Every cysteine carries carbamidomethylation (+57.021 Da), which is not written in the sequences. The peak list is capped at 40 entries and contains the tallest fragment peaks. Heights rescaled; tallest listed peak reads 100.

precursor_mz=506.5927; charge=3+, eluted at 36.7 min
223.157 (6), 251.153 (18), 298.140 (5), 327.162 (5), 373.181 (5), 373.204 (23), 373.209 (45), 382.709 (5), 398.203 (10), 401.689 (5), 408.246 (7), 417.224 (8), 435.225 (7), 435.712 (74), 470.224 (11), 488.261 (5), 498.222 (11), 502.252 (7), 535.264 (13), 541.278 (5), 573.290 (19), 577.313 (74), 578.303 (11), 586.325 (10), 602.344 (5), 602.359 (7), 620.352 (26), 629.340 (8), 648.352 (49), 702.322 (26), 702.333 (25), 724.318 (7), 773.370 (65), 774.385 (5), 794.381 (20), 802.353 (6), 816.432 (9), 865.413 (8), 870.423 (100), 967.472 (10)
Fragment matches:
m/z 223.157: a2
m/z 251.153: b2
m/z 298.140: int(PAE)
m/z 373.204: b8 2+
m/z 373.209: y3
m/z 398.203: int(PSAAA)
m/z 417.224: b4-H2O
m/z 435.712: y8 2+
m/z 488.261: b5-H2O
m/z 498.222: int(PAEAE)
m/z 502.252: y4
m/z 573.290: y5
m/z 577.313: b6
m/z 620.352: a7
m/z 648.352: b7
m/z 702.333: y6
m/z 773.370: y7
m/z 816.432: b9
m/z 870.423: y8
Proposed peptide: HLPSAAAPAEAEPEK - very strong, 99%
PTMs: none | Calculated monoisotopic mass: 1516.7522 Da | Share of listed intensity explained: 76% | Bond coverage: 8 of 14 | Measured neutral mass: 1516.756 Da | Stretches of unproven order: H1-L2, P3-A6, P13-K15

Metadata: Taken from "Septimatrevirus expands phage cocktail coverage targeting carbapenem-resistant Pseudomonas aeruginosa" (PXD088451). Digestion was done with trypsin. The mass spectrometer used for acquisition was timsTOF HT.